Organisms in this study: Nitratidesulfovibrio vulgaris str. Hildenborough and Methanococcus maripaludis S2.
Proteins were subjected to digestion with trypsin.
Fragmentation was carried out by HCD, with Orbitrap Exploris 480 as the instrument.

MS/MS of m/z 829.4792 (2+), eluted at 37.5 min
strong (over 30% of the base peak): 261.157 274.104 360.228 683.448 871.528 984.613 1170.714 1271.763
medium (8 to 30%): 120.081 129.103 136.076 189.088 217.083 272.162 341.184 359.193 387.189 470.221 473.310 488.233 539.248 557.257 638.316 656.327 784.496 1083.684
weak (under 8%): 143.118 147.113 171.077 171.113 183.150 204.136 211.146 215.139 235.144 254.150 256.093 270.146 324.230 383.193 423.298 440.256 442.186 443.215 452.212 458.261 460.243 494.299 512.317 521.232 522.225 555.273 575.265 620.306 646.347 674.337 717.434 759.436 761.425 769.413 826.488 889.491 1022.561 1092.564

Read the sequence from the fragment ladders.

The precursor at m/z 829.4792, charge 2+, has a neutral mass of 1656.944 Da.

y fragments, read from the C-terminus, starting with one water and one proton (19.018):
y1 147.113: +128.095 = K
y2 204.136: +57.023 = G
y3 261.157: +57.021 = G
y4 360.228: +99.071 = V
y5 473.310: +113.082 = L/I
y7 683.448: +210.138 = a mass that would fit L/I + P
y8 784.496: +101.048 = T
y9 871.528: +87.032 = S
y10 984.613: +113.085 = L/I
y11 1083.684: +99.071 = V
y12 1170.714: +87.030 = S
y13 1271.763: +101.049 = T
From the final y ion to the full peptide (MH+): 386.19 = an unassigned stretch

In the b series, reading runs from the N-terminus and begins at a proton (1.007):
b2 217.083: +216.076 = a mass that would fit C + L/I, or D + T, or E + S
b3 274.104: +57.021 = G
b4 387.189: +113.085 = L/I
b5 488.233: +101.044 = T
b6 575.265: +87.032 = S
b7 674.337: +99.072 = V

These steps get as far as [216.076 Da]GLTSVLST[210.138 Da]LVGGK, leaving the gaps open. Any L could be I.

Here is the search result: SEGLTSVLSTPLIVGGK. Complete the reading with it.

216.076 = SE (calculated 216.075)
210.138 = PL (calculated 210.137)
Whole peptide: calculated 1656.930 Da, measured 1656.944.

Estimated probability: 0.99
Annotation: 147.113 = y1 | 204.136 = y2 | 261.157 = y3 | 360.228 = y4 | 473.310 = y5 | 683.448 = y7 | 784.496 = y8 | 871.528 = y9 | 984.613 = y10 | 1083.684 = y11 | 1170.714 = y12 | 1271.763 = y13 | 217.083 = b2 | 274.104 = b3 | 387.189 = b4 | 488.233 = b5 | 575.265 = b6 | 674.337 = b7 | 129.103 = y1-H2O | 256.093 = b3-H2O | 557.257 = b6-H2O | 656.327 = b7-H2O | 769.413 = b8-H2O | 189.088 = a2 | 359.193 = a4 | 460.243 = a5 | 646.347 = a7 | 143.118 = int(GL-CO) | 171.113 = int(GL) | 183.150 = int(PL-CO) | 211.146 = int(PL) | 215.139 = int(LT) | 254.150 = int(GLT-H2O) | 272.162 = int(GLT) | 324.230 = int(PLI) | 423.298 = int(PLIV)